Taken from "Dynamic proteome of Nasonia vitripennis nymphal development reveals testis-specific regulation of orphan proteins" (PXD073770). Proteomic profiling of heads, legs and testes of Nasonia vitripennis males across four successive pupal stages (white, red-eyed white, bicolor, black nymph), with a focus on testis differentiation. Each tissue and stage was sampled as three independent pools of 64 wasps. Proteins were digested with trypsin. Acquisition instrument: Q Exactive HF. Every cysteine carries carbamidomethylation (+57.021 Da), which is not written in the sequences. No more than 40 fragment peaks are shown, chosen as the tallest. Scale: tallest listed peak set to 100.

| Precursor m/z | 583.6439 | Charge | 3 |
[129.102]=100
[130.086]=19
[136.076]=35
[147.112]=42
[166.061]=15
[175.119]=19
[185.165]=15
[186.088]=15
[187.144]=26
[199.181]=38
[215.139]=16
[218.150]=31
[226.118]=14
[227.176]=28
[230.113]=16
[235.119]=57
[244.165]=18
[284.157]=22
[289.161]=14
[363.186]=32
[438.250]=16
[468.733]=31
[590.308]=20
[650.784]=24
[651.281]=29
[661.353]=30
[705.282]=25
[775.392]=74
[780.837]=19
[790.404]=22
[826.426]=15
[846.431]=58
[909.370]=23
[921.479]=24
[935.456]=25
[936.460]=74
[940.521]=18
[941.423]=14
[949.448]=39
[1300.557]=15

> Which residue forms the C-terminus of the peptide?
Lysine [K].

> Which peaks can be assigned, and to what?
147.112: y1, 363.186: y3, 590.308: y5, 661.353: y6, 775.392: y7, 846.431: y8, 129.102: b2²⁺, 790.404: b6, 130.086: y1-NH3

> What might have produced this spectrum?
KKFEQELANANISEK
Probability correct: 0.99

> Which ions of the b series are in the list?
b2 and b6.

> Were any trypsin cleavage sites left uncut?
2, located after K1 and K2.

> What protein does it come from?
MICOS complex subunit MIC60 (100123668, A0A7M7LUE4), residues 344 to 358.

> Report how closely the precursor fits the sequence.
m/z calculated: 583.6441. Resulting error: -0.3 ppm.